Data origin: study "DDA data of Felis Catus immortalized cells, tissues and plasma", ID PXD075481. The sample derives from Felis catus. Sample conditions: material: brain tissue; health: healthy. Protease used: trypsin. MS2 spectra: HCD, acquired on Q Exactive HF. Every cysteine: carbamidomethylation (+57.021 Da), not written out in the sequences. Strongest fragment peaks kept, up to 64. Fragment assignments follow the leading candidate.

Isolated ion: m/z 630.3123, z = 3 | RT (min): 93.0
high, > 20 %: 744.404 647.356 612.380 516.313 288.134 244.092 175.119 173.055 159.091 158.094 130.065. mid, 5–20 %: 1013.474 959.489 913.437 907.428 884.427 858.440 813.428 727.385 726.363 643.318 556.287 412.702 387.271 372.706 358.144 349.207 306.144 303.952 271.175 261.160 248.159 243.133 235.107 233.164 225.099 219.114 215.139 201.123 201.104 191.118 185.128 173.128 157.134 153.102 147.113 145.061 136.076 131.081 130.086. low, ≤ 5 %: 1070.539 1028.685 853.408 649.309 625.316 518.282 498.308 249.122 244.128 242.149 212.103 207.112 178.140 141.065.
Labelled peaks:
175.119 → y1
387.271 → y3
516.313 → y4
647.356 → y5
744.404 → y6
372.706 → y6++
858.440 → y7
959.489 → y8
306.144 → b3
556.287 → b5
643.318 → b6
158.094 → y1-NH3
271.175 → y2-NH3
727.385 → y6-NH3
141.065 → b2-H2O
288.134 → b3-H2O
1013.474 → b9-H2O
131.081 → a2
212.103 → int. NP
225.099 → int. HS
233.164 → int. FI-CO
249.122 → int. TF
261.160 → int. FI
358.144 → int. PME
159.091 → immonium W
Best candidate: GTFIHSTWTNPMEVLR (prob. 99%)
Elemental formula: C85H129N23O24S | Calculated mass: 1887.9302 Da | Mass error: -8.0 ppm | Share of listed intensity explained: 54% | Bonds covered: 10 of 15 | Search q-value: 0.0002 | Species: Felis catus | Measured neutral mass: 1887.915 Da